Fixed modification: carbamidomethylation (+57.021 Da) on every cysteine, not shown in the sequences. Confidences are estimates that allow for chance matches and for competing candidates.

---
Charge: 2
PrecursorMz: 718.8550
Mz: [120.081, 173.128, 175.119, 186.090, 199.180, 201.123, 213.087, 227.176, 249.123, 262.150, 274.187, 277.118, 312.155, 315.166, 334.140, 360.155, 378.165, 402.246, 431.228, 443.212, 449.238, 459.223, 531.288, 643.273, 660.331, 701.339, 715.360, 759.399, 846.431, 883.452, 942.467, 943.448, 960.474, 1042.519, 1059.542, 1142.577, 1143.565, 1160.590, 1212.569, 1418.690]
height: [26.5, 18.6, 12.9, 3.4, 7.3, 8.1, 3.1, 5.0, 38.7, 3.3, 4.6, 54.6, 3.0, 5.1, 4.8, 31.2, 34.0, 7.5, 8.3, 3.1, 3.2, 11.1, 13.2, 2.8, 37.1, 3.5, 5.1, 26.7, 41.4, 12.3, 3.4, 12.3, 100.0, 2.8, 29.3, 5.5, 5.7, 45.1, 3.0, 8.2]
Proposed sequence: FETVNSVEEQVR
Confidence in the match: 99%
Theoretical neutral mass: 1435.6943 Da | Explained intensity: 88% | Backbone bonds with an ion: 10 of 11 | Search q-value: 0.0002 | Neutral mass: 1435.695 Da
Fragment matches: 175.119 [y1]; 274.187 [y2]; 402.246 [y3]; 531.288 [y4]; 660.331 [y5]; 759.399 [y6]; 846.431 [y7]; 960.474 [y8]; 1059.542 [y9]; 1160.590 [y10]; 277.118 [b2]; 378.165 [b3]; 942.467 [y8-H2O]; 943.448 [y8-NH3]; 1042.519 [y9-NH3]; 1142.577 [y10-H2O]; 1143.565 [y10-NH3]; 360.155 [b3-H2O]; 459.223 [b4-H2O]; 249.123 [a2]; 173.128 [int(TV-CO)]; 201.123 [int(TV)]; 315.166 [int(TVN)]; 120.081 [immonium F]

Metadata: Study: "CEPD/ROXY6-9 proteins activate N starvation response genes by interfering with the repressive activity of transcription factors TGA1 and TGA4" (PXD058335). Source organism: Arabidopsis thaliana. Proteins were proteolysed with trypsin. Instrument used: Q Exactive HF. These are deconvoluted peaks, so an ion of higher charge, the precursor included, can appear at its 1+ m/z.